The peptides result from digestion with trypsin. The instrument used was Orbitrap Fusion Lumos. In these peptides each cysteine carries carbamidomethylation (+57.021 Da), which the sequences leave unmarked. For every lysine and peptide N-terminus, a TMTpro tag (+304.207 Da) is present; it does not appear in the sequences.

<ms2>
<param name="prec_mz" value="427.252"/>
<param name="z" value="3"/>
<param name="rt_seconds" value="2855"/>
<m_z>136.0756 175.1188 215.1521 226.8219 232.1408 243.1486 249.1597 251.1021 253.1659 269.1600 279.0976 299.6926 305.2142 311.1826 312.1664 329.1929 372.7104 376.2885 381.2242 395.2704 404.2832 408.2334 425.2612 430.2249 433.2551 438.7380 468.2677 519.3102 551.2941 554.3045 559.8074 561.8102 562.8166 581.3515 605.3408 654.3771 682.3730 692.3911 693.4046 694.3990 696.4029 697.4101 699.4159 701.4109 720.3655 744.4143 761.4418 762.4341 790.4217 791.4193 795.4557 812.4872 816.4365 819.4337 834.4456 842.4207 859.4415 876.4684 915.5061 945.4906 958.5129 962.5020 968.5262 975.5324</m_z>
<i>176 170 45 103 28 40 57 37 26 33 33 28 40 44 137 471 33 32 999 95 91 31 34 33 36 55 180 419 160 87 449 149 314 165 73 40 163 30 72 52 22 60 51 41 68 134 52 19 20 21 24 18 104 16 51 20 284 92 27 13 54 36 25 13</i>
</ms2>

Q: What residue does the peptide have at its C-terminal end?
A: Residue: arginine (R).

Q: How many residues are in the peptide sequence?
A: Length: 8 residues.

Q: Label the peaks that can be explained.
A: {"175.1188": "y1 +R", "232.1408": "y2 +G", "329.1929": "y3 +P", "243.1486": "y4^2+ +R", "299.6926": "y5^2+ +L", "761.4418": "y6 +Y", "381.2242": "y6^2+", "876.4684": "y7 +D", "438.7380": "y7^2+", "404.2832": "b1 +V", "519.3102": "b2 +D", "682.3730": "b3 +Y", "795.4557": "b4 +L", "311.1826": "y3-18", "312.1664": "y3-17", "468.2677": "y4-17", "581.3515": "y5-17", "744.4143": "y6-17", "372.7104": "y6-17^2+", "859.4415": "y7-17", "430.2249": "y7-17^2+", "376.2885": "a1", "654.3771": "a3", "251.1021": "int. DY-28", "279.0976": "int. DY", "433.2551": "int. YLR", "136.0756": "Y immonium", "305.2142": "cleaved tag"}

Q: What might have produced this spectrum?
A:
* VDYLRPGR: 99%

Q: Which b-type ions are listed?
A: b1, b2, b3 and b4.

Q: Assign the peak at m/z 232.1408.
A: m/z 232.1408 is labelled y2, which refers to the last 2 residues (GR), charge 1+.